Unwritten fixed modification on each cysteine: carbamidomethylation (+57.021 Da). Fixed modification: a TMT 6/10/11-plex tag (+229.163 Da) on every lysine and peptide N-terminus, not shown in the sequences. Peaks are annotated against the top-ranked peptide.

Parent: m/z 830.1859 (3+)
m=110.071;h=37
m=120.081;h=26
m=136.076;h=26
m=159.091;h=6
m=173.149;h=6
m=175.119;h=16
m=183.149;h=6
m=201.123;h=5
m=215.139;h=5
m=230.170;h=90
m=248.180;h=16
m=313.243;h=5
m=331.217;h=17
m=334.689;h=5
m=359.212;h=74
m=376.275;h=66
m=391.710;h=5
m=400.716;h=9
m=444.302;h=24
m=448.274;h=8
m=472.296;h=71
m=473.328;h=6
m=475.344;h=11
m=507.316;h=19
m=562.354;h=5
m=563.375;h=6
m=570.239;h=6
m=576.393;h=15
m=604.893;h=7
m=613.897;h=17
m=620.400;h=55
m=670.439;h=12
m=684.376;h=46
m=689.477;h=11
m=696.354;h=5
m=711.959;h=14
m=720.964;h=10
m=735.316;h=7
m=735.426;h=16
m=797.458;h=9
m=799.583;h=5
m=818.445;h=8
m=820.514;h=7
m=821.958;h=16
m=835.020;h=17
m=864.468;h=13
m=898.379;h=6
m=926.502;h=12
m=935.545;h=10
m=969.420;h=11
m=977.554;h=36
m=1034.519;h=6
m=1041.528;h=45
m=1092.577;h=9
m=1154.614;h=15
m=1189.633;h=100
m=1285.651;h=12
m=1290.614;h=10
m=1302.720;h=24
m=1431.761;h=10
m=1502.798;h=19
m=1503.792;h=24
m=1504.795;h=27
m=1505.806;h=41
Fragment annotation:
m/z 230.170: whole tag
m/z 376.275: y1
m/z 475.344: y2
m/z 563.375: b7²⁺
m/z 576.393: y3
m/z 604.893: b8-H2O²⁺
m/z 613.897: b8²⁺
m/z 670.439: b9²⁺
m/z 689.477: y4
m/z 711.959: b10-H2O²⁺
m/z 720.964: b10²⁺
m/z 799.583: b3
m/z 820.514: y5
m/z 835.020: b12²⁺
m/z 935.545: y6
Match: VKIPAGTTLTLDMLTVK - very high, 99%
Modified residues: only the fixed ones | Formula: C105[13C]12H205N22[15N]3O30S | Mass error: +1.6 ppm | Intensity explained: 23% | Bonds covered: 11 of 16 | Source protein: N-acetylneuraminate-9-phosphate synthase (Nans, Q99J77) | Residues: 299-315 | Protein's organism: Mus musculus
Probable second peptide in the scan: ELPDLEDLMK (2+, m/z 830.97): b2 472.296, y2 507.316, y3 620.400, b4 684.376, y4 735.426, b5 797.458, y5 864.468, b6 926.502, y6 977.554, b7 1041.528, y7 1092.577, b8 1154.614, y8 1189.633, b9 1285.651, y9 1302.720

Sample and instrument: Taxon: Mus musculus. Sample conditions: strain: C57BL/6N; sex: male and female mixed in TMT set. Proteins were digested with trypsin. MS instrument: Orbitrap Exploris 240 | fragmentation: HCD.